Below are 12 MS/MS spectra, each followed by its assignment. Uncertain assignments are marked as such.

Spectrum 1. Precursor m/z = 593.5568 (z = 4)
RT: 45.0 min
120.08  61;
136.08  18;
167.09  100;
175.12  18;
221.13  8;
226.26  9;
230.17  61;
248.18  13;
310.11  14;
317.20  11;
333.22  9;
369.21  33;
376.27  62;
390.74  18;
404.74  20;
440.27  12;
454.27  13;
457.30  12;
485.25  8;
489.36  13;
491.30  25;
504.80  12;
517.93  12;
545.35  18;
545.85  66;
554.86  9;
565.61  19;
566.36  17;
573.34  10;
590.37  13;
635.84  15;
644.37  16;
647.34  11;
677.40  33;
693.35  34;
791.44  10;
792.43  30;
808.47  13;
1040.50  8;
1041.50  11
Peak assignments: imm F = 120.08, whole tag = 230.17, int DH[Carbamidomethyl] = 310.11, y1 = 376.27, b5 2+ = 404.74, b6 2+ = 454.27, y6-NH3 2+ = 485.25, y2 = 491.30, b7 2+ = 504.80, b12 3+ = 565.61, b3-NH3 = 573.34, b9 2+ = 635.84, b4-NH3 = 644.37, y4 = 677.40, b10 2+ = 693.35, b5-NH3 = 791.44, y5 = 792.43, b5 = 808.47
Proposed peptide: [TMT6plex]-RGFAFVTFDDH[Carbamidomethyl]DSVDK[TMT6plex], probability 75%
Measured neutral mass: 2370.198 Da

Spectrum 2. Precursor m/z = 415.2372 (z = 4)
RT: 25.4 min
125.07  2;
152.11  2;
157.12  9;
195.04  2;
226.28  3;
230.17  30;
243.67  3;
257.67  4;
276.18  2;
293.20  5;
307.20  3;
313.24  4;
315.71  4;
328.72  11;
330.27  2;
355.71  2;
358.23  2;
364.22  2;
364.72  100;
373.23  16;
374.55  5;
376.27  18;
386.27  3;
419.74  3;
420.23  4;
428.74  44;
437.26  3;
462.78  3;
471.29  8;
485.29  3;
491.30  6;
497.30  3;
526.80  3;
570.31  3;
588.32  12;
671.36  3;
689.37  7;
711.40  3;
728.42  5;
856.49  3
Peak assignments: whole tag = 230.17, b2 2+ = 257.67, b3 2+ = 307.20, b4-H2O 2+ = 355.71, b4 2+ = 364.72, y1 = 376.27, b5-H2O 2+ = 419.74, b5-NH3 2+ = 420.23, b5 2+ = 428.74, b6 2+ = 485.29, y2 = 491.30, b2-NH3 = 497.30, b7-H2O 2+ = 526.80, y3-H2O = 570.31, y3 = 588.32, y4-H2O = 671.36, y4 = 689.37, b4-NH3 = 711.40, b4 = 728.42, b5 = 856.49
Proposed peptide: [TMT6plex]-RQVDQLTN[Ammonia-loss]DK[TMT6plex], probability 75%
Measured neutral mass: 1656.920 Da

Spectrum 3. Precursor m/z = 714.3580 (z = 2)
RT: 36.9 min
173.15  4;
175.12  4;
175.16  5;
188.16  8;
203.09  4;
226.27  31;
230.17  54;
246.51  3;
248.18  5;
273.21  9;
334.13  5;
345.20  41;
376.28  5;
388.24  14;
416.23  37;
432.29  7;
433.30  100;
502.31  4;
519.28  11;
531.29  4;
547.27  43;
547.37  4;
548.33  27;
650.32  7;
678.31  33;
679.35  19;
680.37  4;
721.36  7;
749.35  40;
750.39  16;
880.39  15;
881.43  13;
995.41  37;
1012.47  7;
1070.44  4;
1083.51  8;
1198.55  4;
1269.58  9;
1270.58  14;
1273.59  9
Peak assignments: int AM = 203.09, whole tag = 230.17, int AMM = 334.13, b1 = 345.20, y1 = 376.28, a2 = 388.24, b2 = 416.23, y2 = 433.30, a3 = 519.28, y3-NH3 = 531.29, b3 = 547.27, y3 = 548.33, a4 = 650.32, b4 = 678.31, a5 = 721.36, b5 = 749.35, y5 = 750.39, b6 = 880.39, y6 = 881.43, b7 = 995.41, y7 = 1012.47, y8 = 1083.51
Proposed peptide: [TMT6plex]-DAMMAMN[Deamidated]GK[TMT6plex], probability 99%
Elemental formula: C53[13C]8H104N12[15N]2O18S3
Monoisotopic mass: 1426.7024 Da
Taxon: Homo sapiens
Measured neutral mass: 1426.701 Da

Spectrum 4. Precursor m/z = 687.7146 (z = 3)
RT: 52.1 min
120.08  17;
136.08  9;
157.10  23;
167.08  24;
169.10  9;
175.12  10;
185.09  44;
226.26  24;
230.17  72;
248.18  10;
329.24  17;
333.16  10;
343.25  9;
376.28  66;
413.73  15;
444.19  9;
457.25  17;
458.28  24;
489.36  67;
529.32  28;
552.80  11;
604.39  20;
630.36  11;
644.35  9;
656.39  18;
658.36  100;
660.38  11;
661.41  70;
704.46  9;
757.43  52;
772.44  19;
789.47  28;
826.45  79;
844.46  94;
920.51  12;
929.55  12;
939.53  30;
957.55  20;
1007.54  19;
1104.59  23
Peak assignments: no assignments
Proposed peptide: unknown
Measured neutral mass: 2060.122 Da

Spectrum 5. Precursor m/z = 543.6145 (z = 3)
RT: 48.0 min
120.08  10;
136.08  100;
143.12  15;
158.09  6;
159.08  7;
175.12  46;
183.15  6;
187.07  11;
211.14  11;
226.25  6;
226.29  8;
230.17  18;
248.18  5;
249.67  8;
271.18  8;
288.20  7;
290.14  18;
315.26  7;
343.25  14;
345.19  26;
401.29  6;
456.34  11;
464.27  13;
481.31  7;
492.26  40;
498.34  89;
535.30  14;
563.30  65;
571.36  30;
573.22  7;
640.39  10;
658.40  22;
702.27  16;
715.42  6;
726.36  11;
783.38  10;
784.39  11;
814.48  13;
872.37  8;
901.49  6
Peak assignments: y1-NH3 = 158.09, y1 = 175.12, whole tag = 230.17, y2 = 290.14, a1 = 315.26, b1 = 343.25, b2 = 456.34, b3 = 571.36, y5 = 573.22, b4-H2O = 640.39, b4 = 658.40, y6 = 702.27, b6 = 814.48, y8 = 872.37
Proposed peptide: [TMT6plex]-ILDSVGIEAD[Dehydrated]DDR, probability 40%; or [TMT6plex]-ILDSVGIEADD[Dehydrated]DR, probability 40%
Too few site-determining ions to place the modification firmly.
Taxon: Homo sapiens
Measured neutral mass: 1627.822 Da

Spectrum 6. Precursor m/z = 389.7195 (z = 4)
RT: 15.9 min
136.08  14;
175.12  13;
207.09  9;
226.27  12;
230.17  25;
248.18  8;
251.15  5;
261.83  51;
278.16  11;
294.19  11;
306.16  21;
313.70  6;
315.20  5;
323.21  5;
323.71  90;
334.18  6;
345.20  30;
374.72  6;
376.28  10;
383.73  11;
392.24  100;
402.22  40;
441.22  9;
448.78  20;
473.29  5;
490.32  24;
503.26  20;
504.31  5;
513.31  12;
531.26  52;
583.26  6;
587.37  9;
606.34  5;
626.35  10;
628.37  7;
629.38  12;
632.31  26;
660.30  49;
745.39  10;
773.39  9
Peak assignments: y1 = 175.12, whole tag = 230.17, int LH = 251.15, y5 3+ = 261.83, y4-NH3 2+ = 315.20, y4 2+ = 323.71, b1 = 345.20, y5-NH3 2+ = 383.73, y5 2+ = 392.24, b2 = 402.22, y6 2+ = 448.78, a3 = 503.26, y7-H2O 2+ = 504.31, b3 = 531.26, y9 2+ = 606.34, a4 = 632.31, b4 = 660.30, a5 = 745.39, b5 = 773.39
Proposed peptide: [TMT6plex]-N[Deamidated]GEELHGGK[TMT6plex]R, probability 99%
Elemental formula: C60[13C]8H112N18[15N]2O21
Monoisotopic mass: 1554.8520 Da
Taxon: Homo sapiens
Measured neutral mass: 1554.849 Da

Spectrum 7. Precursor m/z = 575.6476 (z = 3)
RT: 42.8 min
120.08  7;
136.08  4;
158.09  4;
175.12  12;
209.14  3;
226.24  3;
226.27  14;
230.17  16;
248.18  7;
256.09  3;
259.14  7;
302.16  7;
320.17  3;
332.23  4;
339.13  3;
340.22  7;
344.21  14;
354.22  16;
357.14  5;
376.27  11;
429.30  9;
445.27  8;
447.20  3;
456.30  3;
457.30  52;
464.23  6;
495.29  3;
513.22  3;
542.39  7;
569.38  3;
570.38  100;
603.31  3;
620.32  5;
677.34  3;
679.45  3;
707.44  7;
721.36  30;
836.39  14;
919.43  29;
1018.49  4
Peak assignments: y1-NH3 = 158.09, y1 = 175.12, whole tag = 230.17, y2-NH3 = 259.14, int HVT[Dehydrated]-H2O = 302.16, int HVT[Dehydrated] = 320.17, b1 = 344.21, b4 2+ = 354.22, int T[Dehydrated]DTG = 357.14, a2 = 429.30, b6 2+ = 445.27, y4-NH3 = 447.20, b2 = 457.30, y4 = 464.23, a3 = 542.39, b3 = 570.38, y6 = 620.32, a4 = 679.45, b4 = 707.44, y7 = 721.36, y8 = 836.39, y9 = 919.43, y10 = 1018.49
Proposed peptide: [TMT6plex]-NLLHVT[Dehydrated]DTGVGMTR, probability 90%
Elemental formula: C71[13C]4H126N21[15N]O22S
Monoisotopic mass: 1723.9242 Da
Taxon: Homo sapiens
Measured neutral mass: 1723.921 Da

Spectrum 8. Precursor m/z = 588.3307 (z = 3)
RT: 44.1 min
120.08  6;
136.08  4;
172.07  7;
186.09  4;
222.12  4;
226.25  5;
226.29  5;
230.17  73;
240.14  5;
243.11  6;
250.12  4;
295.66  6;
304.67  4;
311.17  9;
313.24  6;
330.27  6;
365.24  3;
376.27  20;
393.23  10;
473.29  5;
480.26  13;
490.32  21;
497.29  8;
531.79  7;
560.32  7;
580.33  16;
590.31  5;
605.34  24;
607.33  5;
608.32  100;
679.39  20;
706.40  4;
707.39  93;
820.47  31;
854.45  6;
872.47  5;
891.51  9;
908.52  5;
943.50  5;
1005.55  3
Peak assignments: no assignments
Proposed peptide: no reliable match
Measured neutral mass: 1761.970 Da

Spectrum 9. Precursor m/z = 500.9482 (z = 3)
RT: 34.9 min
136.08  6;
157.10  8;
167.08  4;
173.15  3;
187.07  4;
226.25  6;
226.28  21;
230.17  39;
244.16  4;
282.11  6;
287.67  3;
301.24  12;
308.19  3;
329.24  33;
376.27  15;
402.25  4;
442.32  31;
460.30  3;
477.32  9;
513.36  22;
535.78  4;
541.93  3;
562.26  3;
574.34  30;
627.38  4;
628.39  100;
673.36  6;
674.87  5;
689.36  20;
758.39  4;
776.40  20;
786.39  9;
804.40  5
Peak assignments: int AD = 187.07, whole tag = 230.17, y3 2+ = 287.67, a1 = 301.24, b1 = 329.24, y1 = 376.27, b2 = 442.32, y2-NH3 = 460.30, y2 = 477.32, b3 = 513.36, y3 = 574.34, b4 = 628.39, y4 = 689.36, y5-H2O = 758.39, y5 = 776.40
Proposed peptide: [TMT6plex]-VLADPSDD[Dehydrated]TK[TMT6plex], probability 80%
Measured neutral mass: 1499.823 Da

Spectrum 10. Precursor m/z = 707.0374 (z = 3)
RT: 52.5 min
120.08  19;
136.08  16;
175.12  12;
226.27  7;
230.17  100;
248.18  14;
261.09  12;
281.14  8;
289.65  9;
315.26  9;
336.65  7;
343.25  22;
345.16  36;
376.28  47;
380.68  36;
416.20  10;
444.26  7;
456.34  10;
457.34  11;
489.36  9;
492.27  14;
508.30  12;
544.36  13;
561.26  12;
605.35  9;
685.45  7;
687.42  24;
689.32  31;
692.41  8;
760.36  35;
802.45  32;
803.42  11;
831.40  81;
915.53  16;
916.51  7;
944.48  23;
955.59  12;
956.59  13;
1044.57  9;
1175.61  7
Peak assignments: whole tag = 230.17, int ME = 261.09, y1 = 376.28, y2 = 489.36, b3 = 561.26, y4 = 687.42, b4 = 689.32, b5 = 760.36, y5 = 802.45, b6 = 831.40, y6 = 915.53, b7 = 944.48, y7 = 1044.57, y8 = 1175.61
Proposed peptide: [TMT6plex]-C[Carbamidomethyl]GNQAAIMELDDT[Dehydrated]LK[TMT6plex], probability 65%; or [TMT6plex]-C[Carbamidomethyl]GNQAAIMELDD[Dehydrated]TLK[TMT6plex], probability 25%
Too few site-determining ions to place the modification firmly.
Measured neutral mass: 2118.090 Da

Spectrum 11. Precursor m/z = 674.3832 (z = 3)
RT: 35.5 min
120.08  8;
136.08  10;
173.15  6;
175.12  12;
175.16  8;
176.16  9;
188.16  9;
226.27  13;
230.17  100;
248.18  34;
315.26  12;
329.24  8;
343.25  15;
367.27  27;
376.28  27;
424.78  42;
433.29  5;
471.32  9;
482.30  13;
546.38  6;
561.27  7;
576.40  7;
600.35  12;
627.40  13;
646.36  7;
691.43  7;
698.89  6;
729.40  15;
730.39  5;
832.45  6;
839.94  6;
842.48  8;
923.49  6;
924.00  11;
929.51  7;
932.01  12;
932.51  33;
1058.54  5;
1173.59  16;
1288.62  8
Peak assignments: whole tag = 230.17, a1 = 315.26, b1 = 343.25, y2 2+ = 367.27, y1 = 376.28, y3 2+ = 424.78, b2 = 471.32, y4 2+ = 482.30, b3 = 600.35, b4 = 729.40, y10 2+ = 839.94, b5 = 842.48, b6 = 929.51, b7 = 1058.54, b8 = 1173.59, b9 = 1288.62
Proposed peptide: [TMT6plex]-LQEELSEN[Deamidated]DK[TMT6plex]K[TMT6plex], probability 99%
Elemental formula: C79[13C]12H152N17[15N]3O30
Monoisotopic mass: 2020.1297 Da
Taxon: Homo sapiens
Measured neutral mass: 2020.128 Da

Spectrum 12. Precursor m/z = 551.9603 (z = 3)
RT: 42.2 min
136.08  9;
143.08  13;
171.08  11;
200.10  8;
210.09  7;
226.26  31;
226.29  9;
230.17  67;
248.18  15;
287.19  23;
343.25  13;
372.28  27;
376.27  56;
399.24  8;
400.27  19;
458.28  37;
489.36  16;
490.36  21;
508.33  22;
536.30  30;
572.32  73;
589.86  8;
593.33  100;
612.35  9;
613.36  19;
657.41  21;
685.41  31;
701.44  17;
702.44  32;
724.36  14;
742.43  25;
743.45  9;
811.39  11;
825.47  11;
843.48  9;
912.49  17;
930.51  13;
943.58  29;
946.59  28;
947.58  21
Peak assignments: whole tag = 230.17, b1 = 343.25, y1 = 376.27, b2 = 458.28, y2 = 536.30, b4 = 572.32, y3 = 593.33, a5 = 657.41, b5 = 685.41, y4 = 724.36, b6 = 742.43, y5 = 811.39, b7-H2O = 825.47, b7 = 843.48, b8-H2O = 912.49, b8 = 930.51
Proposed peptide: [TMT6plex]-LN[Deamidated]GGLGTSMGC[Carbamidomethyl]K[TMT6plex], probability 99%
Elemental formula: C63[13C]8H122N16[15N]2O22S2
Monoisotopic mass: 1652.8632 Da
Taxon: Homo sapiens
Measured neutral mass: 1652.859 Da

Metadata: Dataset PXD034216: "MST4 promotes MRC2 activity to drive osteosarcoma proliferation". Origin (species): Homo sapiens. The sample: strain: SaOS-2; material: osteosarcoma cells; tmt mix: MST4 overexpression and empty vector control, three replicates each. The protein sample was treated with trypsin for digestion. Instrument and fragmentation method: Orbitrap Fusion, HCD.